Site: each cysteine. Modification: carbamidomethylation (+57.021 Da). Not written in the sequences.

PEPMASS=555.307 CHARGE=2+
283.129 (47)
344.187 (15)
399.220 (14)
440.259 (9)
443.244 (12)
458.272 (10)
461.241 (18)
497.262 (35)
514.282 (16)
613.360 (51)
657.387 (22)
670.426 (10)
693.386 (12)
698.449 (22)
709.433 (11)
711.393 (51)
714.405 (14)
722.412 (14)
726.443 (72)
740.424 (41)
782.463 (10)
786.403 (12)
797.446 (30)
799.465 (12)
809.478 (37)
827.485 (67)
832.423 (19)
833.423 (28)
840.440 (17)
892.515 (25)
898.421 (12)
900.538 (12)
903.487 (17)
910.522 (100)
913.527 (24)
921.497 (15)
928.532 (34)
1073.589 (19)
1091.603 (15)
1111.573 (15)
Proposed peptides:
- GLVEK[+86.0368]LTTY (0.90)
PTMs: hydroxyisobutyrylation on K5; Elemental formula: C51H84N10O17; Cleavages seen: 6 of 8; Protein: Trifunctional enzyme subunit alpha, mitochondrial (Hadha, Q8BMS1); Protein's organism: Mus musculus; Cleavage: one end was not made by the enzyme
Fragment matches: 283.13 is y2 +TY | 497.26 is y4 +LT | 711.39 is y5 +K[+86.0368] | 840.44 is y6 +E | 399.22 is b4 | 613.36 is b5 +K[+86.0368] | 726.44 is b6 +L | 827.49 is b7 +T | 928.53 is b8 +T | 693.39 is y5-H2O | 921.50 is y7-H2O | 461.24 is y7-H2O++ | 809.48 is b7-H2O | 910.52 is b8-H2O | 698.45 is a6 | 900.54 is a8

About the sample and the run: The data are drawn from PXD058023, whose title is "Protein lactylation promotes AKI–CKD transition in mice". The sample was prepared from Mus musculus. Sample details: material: kidney. The peptides come from proteins digested with trypsin. Spectrometer: timsTOF Pro. Processing: isotope clusters collapsed and converted to charge 1; other peaks left as measured.